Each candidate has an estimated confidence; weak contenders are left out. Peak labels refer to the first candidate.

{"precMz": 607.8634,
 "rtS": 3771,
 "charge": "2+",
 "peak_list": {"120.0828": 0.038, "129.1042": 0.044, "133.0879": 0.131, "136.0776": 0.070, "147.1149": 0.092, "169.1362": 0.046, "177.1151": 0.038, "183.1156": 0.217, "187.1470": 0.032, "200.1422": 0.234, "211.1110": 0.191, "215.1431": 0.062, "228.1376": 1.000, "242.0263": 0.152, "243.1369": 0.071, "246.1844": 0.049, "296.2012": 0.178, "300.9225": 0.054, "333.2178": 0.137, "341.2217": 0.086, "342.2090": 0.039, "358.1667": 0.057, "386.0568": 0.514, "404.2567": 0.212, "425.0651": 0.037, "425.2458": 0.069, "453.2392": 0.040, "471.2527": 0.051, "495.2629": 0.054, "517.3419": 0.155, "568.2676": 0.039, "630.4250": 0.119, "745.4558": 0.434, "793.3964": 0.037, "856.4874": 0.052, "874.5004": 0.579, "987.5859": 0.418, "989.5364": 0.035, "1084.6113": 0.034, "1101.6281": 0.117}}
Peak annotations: b2 = 228.1376 | y8 = 874.5004 | y7 = 745.4558 | y9 = 987.5859 | a2 = 200.1422 | y4 = 404.2567 | b2-NH3 = 211.1110 | y5 = 517.3419 | y3 = 333.2178 | y6 = 630.4250 | y10 = 1101.6281 | y1 = 147.1149 | b3 = 341.2217 | int. IE = 243.1369 | int. IE-CO = 215.1431 | int. IED = 358.1667 | y8-H2O = 856.4874 | int. IEDI = 471.2527 | y2 = 246.1844 | y1-H2O = 129.1042 | b4-NH3 = 453.2392 | int. DII = 342.2090 | b5-NH3 = 568.2676 | y10-NH3 = 1084.6113
Proposed sequence: LNIEDIIASVK
Match probability: 99%
Modified residues: none
Monoisotopic mass: 1213.6918 Da
Share of listed intensity explained: 72%
Protein: Large ribosomal subunit protein bL12 (rplL, A0A1D2L462)
Position in protein: 3-13
Observed mass: 1213.712 Da
Cleavage: one end was not made by the enzyme

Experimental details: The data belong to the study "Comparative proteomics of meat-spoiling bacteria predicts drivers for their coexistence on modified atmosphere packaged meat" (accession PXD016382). Sample conditions: material: bacterial cells; medium: meat simulation medium; time: exponential growth phase. Proteins were digested with trypsin. Fragmentation by HCD; spectra measured on Q Exactive HF-X.